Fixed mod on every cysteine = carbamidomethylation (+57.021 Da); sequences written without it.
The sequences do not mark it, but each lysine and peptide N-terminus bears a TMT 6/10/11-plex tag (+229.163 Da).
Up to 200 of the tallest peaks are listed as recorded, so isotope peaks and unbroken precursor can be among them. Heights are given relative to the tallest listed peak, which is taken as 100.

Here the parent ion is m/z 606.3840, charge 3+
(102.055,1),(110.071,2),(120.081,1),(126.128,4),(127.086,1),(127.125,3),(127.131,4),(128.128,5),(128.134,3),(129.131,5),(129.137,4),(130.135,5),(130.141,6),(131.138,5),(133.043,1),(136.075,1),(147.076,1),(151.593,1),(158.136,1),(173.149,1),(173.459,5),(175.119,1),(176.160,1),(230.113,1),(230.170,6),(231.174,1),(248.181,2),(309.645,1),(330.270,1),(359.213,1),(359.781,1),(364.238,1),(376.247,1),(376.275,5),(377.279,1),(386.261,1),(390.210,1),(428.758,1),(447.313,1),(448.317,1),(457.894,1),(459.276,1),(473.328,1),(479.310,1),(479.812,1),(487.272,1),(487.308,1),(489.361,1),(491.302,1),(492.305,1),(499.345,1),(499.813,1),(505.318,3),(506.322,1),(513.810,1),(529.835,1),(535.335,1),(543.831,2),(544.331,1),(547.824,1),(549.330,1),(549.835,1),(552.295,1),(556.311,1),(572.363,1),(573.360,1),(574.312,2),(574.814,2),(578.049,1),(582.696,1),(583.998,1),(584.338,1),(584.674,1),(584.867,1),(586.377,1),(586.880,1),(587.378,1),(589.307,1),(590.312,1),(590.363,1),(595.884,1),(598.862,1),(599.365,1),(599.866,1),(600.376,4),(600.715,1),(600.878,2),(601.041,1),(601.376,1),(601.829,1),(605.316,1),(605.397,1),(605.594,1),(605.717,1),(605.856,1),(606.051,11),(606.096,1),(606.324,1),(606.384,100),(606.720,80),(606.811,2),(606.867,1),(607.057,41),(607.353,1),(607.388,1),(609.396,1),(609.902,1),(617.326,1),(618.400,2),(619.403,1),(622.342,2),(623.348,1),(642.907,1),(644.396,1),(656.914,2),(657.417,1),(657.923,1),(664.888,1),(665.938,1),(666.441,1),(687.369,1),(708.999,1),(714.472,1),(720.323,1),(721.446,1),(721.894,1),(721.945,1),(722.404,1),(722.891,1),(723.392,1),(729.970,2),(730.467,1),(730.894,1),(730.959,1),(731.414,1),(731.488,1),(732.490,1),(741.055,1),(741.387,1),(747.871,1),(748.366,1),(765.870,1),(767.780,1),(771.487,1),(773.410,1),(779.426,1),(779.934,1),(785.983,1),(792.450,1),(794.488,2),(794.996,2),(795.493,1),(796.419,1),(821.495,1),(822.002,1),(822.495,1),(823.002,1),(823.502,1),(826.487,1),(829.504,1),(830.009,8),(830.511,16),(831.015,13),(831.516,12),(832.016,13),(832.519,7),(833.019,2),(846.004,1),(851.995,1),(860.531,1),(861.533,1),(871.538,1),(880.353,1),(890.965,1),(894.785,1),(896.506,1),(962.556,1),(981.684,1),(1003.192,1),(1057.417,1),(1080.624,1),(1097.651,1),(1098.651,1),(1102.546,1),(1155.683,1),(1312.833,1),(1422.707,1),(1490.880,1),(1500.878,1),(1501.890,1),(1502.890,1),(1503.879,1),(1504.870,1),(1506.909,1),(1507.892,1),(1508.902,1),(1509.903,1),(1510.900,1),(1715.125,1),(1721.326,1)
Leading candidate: EQIKELIEK
Estimated probability: 99%
Formula: C74[13C]12H148N15[15N]3O23
Monoisotopic mass: 1816.1278 Da
Explained intensity: 65%
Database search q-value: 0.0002
Protein: TSC22 domain family protein 1 (TSC22D1, Q15714)
Residues: 1008-1016
Protein's organism: Homo sapiens
Neutral mass: 1816.130 Da
Peaks accounted for:
102.055	imm E
126.128	reporter
127.125	reporter
127.131	reporter
128.128	reporter
128.134	reporter
129.131	reporter
129.137	reporter
130.135	reporter
130.141	reporter
131.138	reporter
230.170	cleaved tag
231.174	cleaved tag isotope
359.213	b1
376.275	y1
377.279	y1 isotope
459.276	a2
479.310	b4^2
479.812	b4^2 isotope
487.272	b2
487.308	y2-18
505.318	y2
506.322	y2 isotope
543.831	b5^2
544.331	b5^2 isotope
572.363	a3
600.376	b6^2
600.878	b6^2 isotope
601.376	b6^2 2nd isotope
606.384	parent^3
606.720	parent^3 isotope
607.057	parent^3 2nd isotope
607.388	parent^3 3rd isotope
609.396	y6^2
609.902	y6^2 isotope
618.400	y3
619.403	y3 isotope
656.914	b7^2
657.417	b7^2 isotope
657.923	b7^2 2nd isotope
665.938	y7^2
666.441	y7^2 isotope
729.970	y8^2
730.467	y8^2 isotope
731.488	y4
732.490	y4 isotope
860.531	y5
861.533	y5 isotope
1312.833	b7

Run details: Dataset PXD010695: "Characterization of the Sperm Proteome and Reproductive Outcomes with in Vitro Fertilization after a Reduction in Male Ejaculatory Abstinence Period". In terms of species, the sample is from Homo sapiens. Sample details: material: sperm from semen; clinical group: normal. Digestion was done with trypsin. Spectra from Orbitrap Fusion, fragmentation method HCD.